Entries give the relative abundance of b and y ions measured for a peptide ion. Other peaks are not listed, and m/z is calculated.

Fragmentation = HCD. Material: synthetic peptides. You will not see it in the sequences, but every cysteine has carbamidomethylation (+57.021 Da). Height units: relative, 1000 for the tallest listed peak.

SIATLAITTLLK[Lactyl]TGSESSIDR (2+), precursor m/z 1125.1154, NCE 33
m/z=175.119 | intensity=492 | assignment=y1
m/z=201.123 | intensity=306 | assignment=b2
m/z=272.160 | intensity=143 | assignment=b3
m/z=290.146 | intensity=117 | assignment=y2
m/z=557.329 | intensity=136 | assignment=b6
m/z=577.294 | intensity=187 | assignment=y5
m/z=670.413 | intensity=99 | assignment=b7
m/z=706.337 | intensity=114 | assignment=y6
m/z=793.369 | intensity=147 | assignment=y7
m/z=850.390 | intensity=640 | assignment=y8
m/z=951.438 | intensity=1000 | assignment=y9
m/z=1151.554 | intensity=910 | assignment=y10
m/z=1264.638 | intensity=819 | assignment=y11
m/z=1377.722 | intensity=388 | assignment=y12
m/z=1478.770 | intensity=444 | assignment=y13
m/z=1579.817 | intensity=705 | assignment=y14
m/z=1692.901 | intensity=298 | assignment=y15
m/z=1763.938 | intensity=302 | assignment=y16

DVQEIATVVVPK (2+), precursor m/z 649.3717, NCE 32
m/z=147.113 | intensity=214 | assignment=y1
m/z=215.103 | intensity=423 | assignment=b2
m/z=244.166 | intensity=1000 | assignment=y2
m/z=321.713 | intensity=16 | assignment=y6^2
m/z=343.161 | intensity=616 | assignment=b3
m/z=413.773 | intensity=6 | assignment=y8^2
m/z=442.302 | intensity=114 | assignment=y4
m/z=472.204 | intensity=406 | assignment=b4
m/z=541.371 | intensity=67 | assignment=y5
m/z=585.288 | intensity=41 | assignment=b5
m/z=642.419 | intensity=179 | assignment=y6
m/z=656.325 | intensity=39 | assignment=b6
m/z=713.456 | intensity=408 | assignment=y7
m/z=826.540 | intensity=264 | assignment=y8
m/z=955.509 | intensity=25 | assignment=b9
m/z=955.582 | intensity=190 | assignment=y9
m/z=1054.578 | intensity=2 | assignment=b10
m/z=1083.641 | intensity=69 | assignment=y10

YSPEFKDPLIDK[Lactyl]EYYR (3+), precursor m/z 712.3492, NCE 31
m/z=175.119 | intensity=369 | assignment=y1
m/z=251.103 | intensity=335 | assignment=b2
m/z=338.182 | intensity=195 | assignment=y2
m/z=348.155 | intensity=8 | assignment=b3
m/z=415.706 | intensity=58 | assignment=y5^2
m/z=434.198 | intensity=17 | assignment=b7^2
m/z=477.198 | intensity=42 | assignment=b4
m/z=501.246 | intensity=268 | assignment=y3
m/z=529.761 | intensity=59 | assignment=y7^2
m/z=539.266 | intensity=9 | assignment=b9^2
m/z=630.288 | intensity=380 | assignment=y4
m/z=634.830 | intensity=89 | assignment=y9^2
m/z=752.361 | intensity=50 | assignment=b6
m/z=753.380 | intensity=95 | assignment=b12^2
m/z=756.391 | intensity=69 | assignment=y11^2
m/z=829.925 | intensity=91 | assignment=y12^2
m/z=830.404 | intensity=565 | assignment=y5
m/z=867.388 | intensity=37 | assignment=b7
m/z=894.446 | intensity=28 | assignment=y13^2
m/z=899.433 | intensity=41 | assignment=b14^2
m/z=942.973 | intensity=260 | assignment=y14^2
m/z=945.431 | intensity=1000 | assignment=y6
m/z=964.441 | intensity=7 | assignment=b8
m/z=986.489 | intensity=68 | assignment=y15^2
m/z=1058.515 | intensity=265 | assignment=y7
m/z=1077.525 | intensity=96 | assignment=b9
m/z=1171.599 | intensity=53 | assignment=y8
m/z=1268.652 | intensity=274 | assignment=y9
m/z=1305.636 | intensity=10 | assignment=b11
m/z=1383.679 | intensity=131 | assignment=y10
m/z=1511.774 | intensity=17 | assignment=y11
m/z=1787.885 | intensity=9 | assignment=y13

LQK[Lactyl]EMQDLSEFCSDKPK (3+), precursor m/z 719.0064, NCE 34
m/z=147.113 | intensity=747 | assignment=y1
m/z=242.150 | intensity=770 | assignment=b2
m/z=244.166 | intensity=1000 | assignment=y2
m/z=367.679 | intensity=215 | assignment=y6^2
m/z=372.261 | intensity=499 | assignment=y3
m/z=442.266 | intensity=645 | assignment=b3
m/z=473.221 | intensity=199 | assignment=b7^2
m/z=487.287 | intensity=267 | assignment=y4
m/z=571.309 | intensity=434 | assignment=b4
m/z=574.320 | intensity=484 | assignment=y5
m/z=945.435 | intensity=243 | assignment=b7

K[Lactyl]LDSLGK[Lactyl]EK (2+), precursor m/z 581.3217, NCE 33
m/z=147.113 | intensity=310 | assignment=y1
m/z=276.155 | intensity=84 | assignment=y2
m/z=314.207 | intensity=52 | assignment=b2
m/z=429.234 | intensity=483 | assignment=b3
m/z=516.266 | intensity=25 | assignment=b4
m/z=533.293 | intensity=702 | assignment=y4
m/z=629.350 | intensity=144 | assignment=b5
m/z=646.377 | intensity=28 | assignment=y5
m/z=686.372 | intensity=56 | assignment=b6
m/z=733.409 | intensity=806 | assignment=y6
m/z=886.488 | intensity=21 | assignment=b7
m/z=961.520 | intensity=1000 | assignment=y8

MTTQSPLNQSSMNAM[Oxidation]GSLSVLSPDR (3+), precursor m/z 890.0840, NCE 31
m/z=175.119 | intensity=740 | assignment=y1
m/z=233.095 | intensity=64 | assignment=b2
m/z=290.146 | intensity=118 | assignment=y2
m/z=294.161 | intensity=41 | assignment=y5^2
m/z=334.143 | intensity=53 | assignment=b3
m/z=387.199 | intensity=443 | assignment=y3
m/z=462.202 | intensity=11 | assignment=b4
m/z=474.231 | intensity=1000 | assignment=y4
m/z=549.234 | intensity=456 | assignment=b5
m/z=587.315 | intensity=323 | assignment=y5
m/z=646.286 | intensity=19 | assignment=b6
m/z=686.383 | intensity=140 | assignment=y6
m/z=747.358 | intensity=12 | assignment=y14^2
m/z=759.371 | intensity=23 | assignment=b7
m/z=773.415 | intensity=662 | assignment=y7
m/z=834.390 | intensity=66 | assignment=y16^2
m/z=886.499 | intensity=400 | assignment=y8
m/z=973.531 | intensity=101 | assignment=y9
m/z=1001.472 | intensity=93 | assignment=b9
m/z=1030.553 | intensity=233 | assignment=y10
m/z=1060.509 | intensity=218 | assignment=y20^2
m/z=1088.504 | intensity=34 | assignment=b10
m/z=1104.025 | intensity=38 | assignment=y21^2
m/z=1168.054 | intensity=53 | assignment=y22^2
m/z=1218.578 | intensity=23 | assignment=y23^2
m/z=1248.625 | intensity=241 | assignment=y12
m/z=1306.577 | intensity=18 | assignment=b12
m/z=1362.668 | intensity=33 | assignment=y13
m/z=1491.657 | intensity=45 | assignment=b14
m/z=1580.741 | intensity=25 | assignment=y15
m/z=1638.692 | intensity=15 | assignment=b15
m/z=1695.714 | intensity=29 | assignment=b16